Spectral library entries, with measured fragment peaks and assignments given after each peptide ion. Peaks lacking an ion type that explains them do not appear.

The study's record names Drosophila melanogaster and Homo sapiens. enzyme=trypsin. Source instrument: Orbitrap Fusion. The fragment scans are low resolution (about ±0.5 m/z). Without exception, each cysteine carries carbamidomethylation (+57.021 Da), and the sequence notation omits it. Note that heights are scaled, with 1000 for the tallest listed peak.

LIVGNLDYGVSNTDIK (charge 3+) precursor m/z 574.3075
136.07 = 1000 imm(Y), 147.07 = 434 y1, 199.16 = 732 a2, 227.09 = 536 b2, 260.14 = 332 y2
357.10 = 204 y3-18, 476.16 = 219 y4, 499.19 = 190 y9^2+, 677.21 = 660 y6, 678.22 = 327 y6 iso1
759.20 = 199 y7-17, 833.22 = 320 y8, 834.21 = 195 y8 iso1
P(correct): 0.99